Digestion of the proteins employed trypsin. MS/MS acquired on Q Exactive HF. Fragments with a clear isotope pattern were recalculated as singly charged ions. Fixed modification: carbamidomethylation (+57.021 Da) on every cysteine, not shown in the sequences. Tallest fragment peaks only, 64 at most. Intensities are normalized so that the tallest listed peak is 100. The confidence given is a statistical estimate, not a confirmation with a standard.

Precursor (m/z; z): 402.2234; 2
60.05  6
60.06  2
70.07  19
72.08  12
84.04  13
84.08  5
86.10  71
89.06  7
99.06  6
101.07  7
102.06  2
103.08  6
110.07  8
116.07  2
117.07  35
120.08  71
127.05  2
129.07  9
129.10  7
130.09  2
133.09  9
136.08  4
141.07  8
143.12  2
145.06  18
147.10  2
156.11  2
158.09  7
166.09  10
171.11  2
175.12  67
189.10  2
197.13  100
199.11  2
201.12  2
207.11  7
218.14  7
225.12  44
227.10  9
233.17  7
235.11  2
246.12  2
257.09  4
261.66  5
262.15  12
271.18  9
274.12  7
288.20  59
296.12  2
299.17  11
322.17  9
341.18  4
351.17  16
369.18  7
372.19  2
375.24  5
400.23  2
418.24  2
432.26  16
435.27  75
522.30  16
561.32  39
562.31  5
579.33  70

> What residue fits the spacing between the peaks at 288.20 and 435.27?
Peak-to-peak difference 147.07; matches phenylalanine (F), residue mass 147.07.

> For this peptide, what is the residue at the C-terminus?
R, arginine.

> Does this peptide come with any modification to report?
Yes - cyclisation to pyroglutamate on the N-terminus.

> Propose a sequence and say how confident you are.
1. (pyro)-QLGSFIR (confident)

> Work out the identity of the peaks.
60.05 is imm S, 84.04 is a1, 86.10 is imm L/I, 101.07 is imm Q, 117.07 is int(GS-CO), 120.08 is imm F, 127.05 is int(GS-H2O), 143.12 is int(LG-CO), 145.06 is int(GS), 158.09 is y1-NH3, 171.11 is int(LG), 175.12 is y1, 197.13 is a2, 207.11 is b2-H2O, 225.12 is b2, 235.11 is int(SF), 261.66 is y4²⁺, 271.18 is y2-NH3, 288.20 is y2, 341.18 is a4, 351.17 is b4-H2O, 369.18 is b4, 418.24 is y3-NH3, 435.27 is y3, 522.30 is y4, 561.32 is y5-H2O, 579.33 is y5

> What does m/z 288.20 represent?
The peak at m/z 288.20 comes from y2, that is, the last 2 residues (IR), charge 1+.